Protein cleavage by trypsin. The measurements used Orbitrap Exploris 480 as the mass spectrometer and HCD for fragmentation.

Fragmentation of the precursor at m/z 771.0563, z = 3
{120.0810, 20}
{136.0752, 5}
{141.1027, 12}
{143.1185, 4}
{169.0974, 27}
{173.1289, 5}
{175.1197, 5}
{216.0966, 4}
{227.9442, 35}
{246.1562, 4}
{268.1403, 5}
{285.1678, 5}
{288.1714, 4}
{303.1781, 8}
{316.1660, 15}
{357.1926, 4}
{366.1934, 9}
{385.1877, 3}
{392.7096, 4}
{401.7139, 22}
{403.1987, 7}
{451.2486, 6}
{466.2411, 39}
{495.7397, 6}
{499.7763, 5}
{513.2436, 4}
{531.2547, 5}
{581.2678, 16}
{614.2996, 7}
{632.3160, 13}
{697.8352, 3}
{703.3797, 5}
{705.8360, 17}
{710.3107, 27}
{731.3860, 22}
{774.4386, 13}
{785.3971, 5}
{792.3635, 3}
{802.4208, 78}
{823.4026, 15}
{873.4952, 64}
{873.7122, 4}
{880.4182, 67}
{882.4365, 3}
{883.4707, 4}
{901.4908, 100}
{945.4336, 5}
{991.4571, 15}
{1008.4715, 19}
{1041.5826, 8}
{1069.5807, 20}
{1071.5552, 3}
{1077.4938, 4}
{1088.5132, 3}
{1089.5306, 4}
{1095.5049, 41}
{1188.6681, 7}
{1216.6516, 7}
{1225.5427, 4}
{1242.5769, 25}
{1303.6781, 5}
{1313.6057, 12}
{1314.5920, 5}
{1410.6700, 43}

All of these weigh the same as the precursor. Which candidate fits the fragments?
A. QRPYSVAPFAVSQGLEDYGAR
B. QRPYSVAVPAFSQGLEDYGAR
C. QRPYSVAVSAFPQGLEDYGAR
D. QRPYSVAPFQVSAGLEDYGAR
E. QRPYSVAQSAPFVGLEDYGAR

QRPYSVAVPAFSQGLEDYGAR, option B. Matched b and y ions: 18 for A, 26 for B, 20 for C, 14 for D and 14 for E.

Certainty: 99%
Peak annotations: 120.0810 F immonium; 136.0752 Y immonium; 141.1027 int PA-28; 169.0974 int PA; 175.1197 y_1; 216.0966 int SQ; 246.1562 y_2; 268.1403 b_2-17; 285.1678 b_2; 303.1781 y_3; 316.1660 int PAF; 357.1926 b_6-18(2+); 366.1934 b_6(2+); 392.7096 b_7-18(2+); 401.7139 b_7(2+); 403.1987 y_7-18(2+); 451.2486 b_8(2+); 466.2411 y_4; 495.7397 y_9-18(2+); 499.7763 b_9(2+); 531.2547 int PAFSQ; 581.2678 y_5; 614.2996 b_5-18; 632.3160 b_5; 705.8360 y_13(2+); 710.3107 y_6; 731.3860 b_6; 785.3971 b_7-17; 802.4208 b_7; 823.4026 y_7; 873.4952 a_8; 880.4182 y_8; 883.4707 b_8-18; 901.4908 b_8; 991.4571 y_9-17; 1008.4715 y_9; 1041.5826 a_10; 1069.5807 b_10; 1077.4938 y_10-18; 1095.5049 y_10; 1216.6516 b_11; 1225.5427 y_11-17; 1242.5769 y_11; 1303.6781 b_12; 1313.6057 y_12; 1410.6700 y_13